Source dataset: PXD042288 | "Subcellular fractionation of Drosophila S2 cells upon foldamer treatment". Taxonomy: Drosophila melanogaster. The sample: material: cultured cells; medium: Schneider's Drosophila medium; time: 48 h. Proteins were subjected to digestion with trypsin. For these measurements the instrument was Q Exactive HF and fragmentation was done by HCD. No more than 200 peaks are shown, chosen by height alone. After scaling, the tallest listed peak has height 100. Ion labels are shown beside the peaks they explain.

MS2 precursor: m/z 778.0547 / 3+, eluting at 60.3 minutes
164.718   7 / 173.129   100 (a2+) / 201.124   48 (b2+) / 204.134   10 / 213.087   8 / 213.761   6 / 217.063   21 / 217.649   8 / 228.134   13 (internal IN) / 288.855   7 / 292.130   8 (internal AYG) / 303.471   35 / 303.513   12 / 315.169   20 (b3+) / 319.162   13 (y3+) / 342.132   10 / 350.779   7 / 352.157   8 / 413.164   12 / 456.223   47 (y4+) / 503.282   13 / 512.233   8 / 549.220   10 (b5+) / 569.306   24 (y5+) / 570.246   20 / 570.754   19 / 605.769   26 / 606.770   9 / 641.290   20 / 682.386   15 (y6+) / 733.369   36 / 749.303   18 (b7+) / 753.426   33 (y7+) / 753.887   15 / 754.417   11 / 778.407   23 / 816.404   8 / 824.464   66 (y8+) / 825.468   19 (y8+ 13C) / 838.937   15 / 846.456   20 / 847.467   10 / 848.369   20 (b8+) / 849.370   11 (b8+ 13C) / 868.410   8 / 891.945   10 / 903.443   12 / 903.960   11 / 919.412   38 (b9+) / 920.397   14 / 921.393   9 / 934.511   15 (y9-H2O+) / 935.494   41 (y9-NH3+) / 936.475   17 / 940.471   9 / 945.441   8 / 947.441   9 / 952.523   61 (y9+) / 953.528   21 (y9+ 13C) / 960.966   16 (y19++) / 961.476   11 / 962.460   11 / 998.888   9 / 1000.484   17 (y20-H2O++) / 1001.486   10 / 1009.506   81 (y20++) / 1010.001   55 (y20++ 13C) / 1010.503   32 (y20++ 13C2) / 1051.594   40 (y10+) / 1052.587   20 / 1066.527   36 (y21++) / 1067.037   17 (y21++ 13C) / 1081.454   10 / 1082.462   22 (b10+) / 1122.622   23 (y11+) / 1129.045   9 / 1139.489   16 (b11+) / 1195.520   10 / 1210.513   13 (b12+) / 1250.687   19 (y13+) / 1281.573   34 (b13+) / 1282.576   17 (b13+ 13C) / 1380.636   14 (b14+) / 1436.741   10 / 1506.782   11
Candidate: SINPDEAVAYGAAVQAAILHGDK plus a sodium ion in place of a proton (+21.982 Da), site not determined (prob. 90%)
Observed mass: 2331.142 Da